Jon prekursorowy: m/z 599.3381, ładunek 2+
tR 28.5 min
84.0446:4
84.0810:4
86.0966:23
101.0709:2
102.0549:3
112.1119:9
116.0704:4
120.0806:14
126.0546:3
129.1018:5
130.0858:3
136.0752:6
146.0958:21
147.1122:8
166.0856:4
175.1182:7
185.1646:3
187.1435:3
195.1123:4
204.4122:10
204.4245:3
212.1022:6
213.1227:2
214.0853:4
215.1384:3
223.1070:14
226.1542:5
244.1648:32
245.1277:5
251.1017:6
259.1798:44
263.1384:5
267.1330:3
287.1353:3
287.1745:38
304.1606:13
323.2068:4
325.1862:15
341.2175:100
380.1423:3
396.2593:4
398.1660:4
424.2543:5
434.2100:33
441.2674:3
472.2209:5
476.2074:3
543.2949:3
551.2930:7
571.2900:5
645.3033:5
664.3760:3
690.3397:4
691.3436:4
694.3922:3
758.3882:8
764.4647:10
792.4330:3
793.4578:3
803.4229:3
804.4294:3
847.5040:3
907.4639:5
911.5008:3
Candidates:
  [+26.0157]-LFM[+15.9949]PNLVPPK [90%]
Modified residues: an acetaldehyde adduct on the N-terminus and oxidation on M3; Calculated mass: 1196.6628 Da; Precursor error: -0.9 ppm; Bond coverage: 7 of 9; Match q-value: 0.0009; From protein: Troponin T, cardiac muscle (Tnnt2, P50752); Species: Mus musculus; Neutral mass: 1196.662 Da; Residues whose order the peaks leave open: L1-F2, P4-N5
Fragment annotation:
84.0446:4 "none"
84.0810:4 "immonium K-NH3"
86.0966:23 "immonium L/I"
101.0709:2 "none"
102.0549:3 "none"
112.1119:9 "a1"
116.0704:4 "none"
120.0806:14 "immonium F"
126.0546:3 "none"
129.1018:5 "y1-H2O"
130.0858:3 "y1-NH3"
136.0752:6 "none"
146.0958:21 "none"
147.1122:8 "y1"
166.0856:4 "none"
175.1182:7 "none"
185.1646:3 "none"
187.1435:3 "none"
195.1123:4 "internal-PP"
204.4122:10 "none"
204.4245:3 "none"
212.1022:6 "internal-PN"
213.1227:2 "none"
214.0853:4 "none"
215.1384:3 "none"
223.1070:14 "none"
226.1542:5 "y2-H2O"
244.1648:32 "y2"
245.1277:5 "none"
251.1017:6 "none"
259.1798:44 "a2"
263.1384:5 "none"
267.1330:3 "none"
287.1353:3 "none"
287.1745:38 "b2"
304.1606:13 "none"
323.2068:4 "y3-H2O"
325.1862:15 "internal-PNL"
341.2175:100 "y3"
380.1423:3 "none"
396.2593:4 "none"
398.1660:4 "none"
424.2543:5 "internal-PNLV"
434.2100:33 "b3"
441.2674:3 "none"
472.2209:5 "internal-M[+15.9949]PNL"
476.2074:3 "none"
543.2949:3 "none"
551.2930:7 "none"
571.2900:5 "none"
645.3033:5 "b5"
664.3760:3 "none"
690.3397:4 "none"
691.3436:4 "none"
694.3922:3 "b6-CH4SO"
758.3882:8 "b6"
764.4647:10 "y7"
792.4330:3 "none"
793.4578:3 "b7-CH4SO"
803.4229:3 "none"
804.4294:3 "none"
847.5040:3 "y8-CH4SO"
907.4639:5 "none"
911.5008:3 "y8"

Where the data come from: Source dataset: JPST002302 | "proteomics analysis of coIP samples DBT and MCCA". Sample organism: Mus musculus. Recorded for this sample: genotype: wild type; treatment: anti-MCCA antibody pull-down. The digesting enzyme was trypsin. For these measurements the instrument was Q Exactive and fragmentation was done by HCD.